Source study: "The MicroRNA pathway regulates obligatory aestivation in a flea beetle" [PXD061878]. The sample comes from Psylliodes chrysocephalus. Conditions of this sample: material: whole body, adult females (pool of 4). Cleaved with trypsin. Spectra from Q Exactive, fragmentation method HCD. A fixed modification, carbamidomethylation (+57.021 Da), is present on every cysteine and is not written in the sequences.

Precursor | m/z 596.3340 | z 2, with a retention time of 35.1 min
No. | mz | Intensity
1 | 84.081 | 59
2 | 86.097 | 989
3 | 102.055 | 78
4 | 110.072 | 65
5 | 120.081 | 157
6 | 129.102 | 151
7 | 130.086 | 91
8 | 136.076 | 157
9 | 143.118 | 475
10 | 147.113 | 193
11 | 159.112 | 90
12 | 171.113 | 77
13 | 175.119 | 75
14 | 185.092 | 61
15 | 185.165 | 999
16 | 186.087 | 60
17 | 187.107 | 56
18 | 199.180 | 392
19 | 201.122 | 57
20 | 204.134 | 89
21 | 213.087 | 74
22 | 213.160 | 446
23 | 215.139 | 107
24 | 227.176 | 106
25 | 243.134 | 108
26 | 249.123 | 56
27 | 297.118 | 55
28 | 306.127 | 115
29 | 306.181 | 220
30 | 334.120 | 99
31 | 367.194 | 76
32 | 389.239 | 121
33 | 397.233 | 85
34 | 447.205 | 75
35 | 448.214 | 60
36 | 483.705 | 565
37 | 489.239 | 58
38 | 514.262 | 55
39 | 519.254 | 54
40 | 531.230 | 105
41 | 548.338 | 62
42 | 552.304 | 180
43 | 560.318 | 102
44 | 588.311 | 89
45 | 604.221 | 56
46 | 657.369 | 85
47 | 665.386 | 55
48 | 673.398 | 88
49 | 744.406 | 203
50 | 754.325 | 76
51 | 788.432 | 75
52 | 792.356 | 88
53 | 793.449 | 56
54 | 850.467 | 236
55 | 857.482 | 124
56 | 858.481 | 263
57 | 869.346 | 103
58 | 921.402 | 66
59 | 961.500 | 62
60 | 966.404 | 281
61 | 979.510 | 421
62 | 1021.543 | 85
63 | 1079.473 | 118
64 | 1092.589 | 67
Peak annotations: 84.081 (Imm-K-NH3), 86.097 (Imm-L/I), 102.055 (Imm-E), 129.102 (y1-H2O), 130.086 (y1-NH3), 136.076 (Imm-Y), 147.113 (y1), 185.165 (a2), 186.087 (internal-GQ), 213.160 (b2), 215.139 (internal-LE-CO), 243.134 (internal-LE), 389.239 (y3), 552.304 (y4), 665.386 (y5), 793.449 (y6), 850.467 (y7), 961.500 (y8-H2O), 979.510 (y8), 1092.589 (y9)
Putative IDs: {"VLEGQIYLEK": "99%"}
Modifications: none
Calculated monoisotopic mass: 1190.6547 Da
Error: -1.0 ppm
Cleavages seen: 8 of 9
From protein: 26S proteasome non-ATPase regulatory subunit 13 (PSYICH_LOCUS3380, A0A9P0GA17)
Species: Psylliodes chrysocephalus
Stretches of unproven order: L8-E9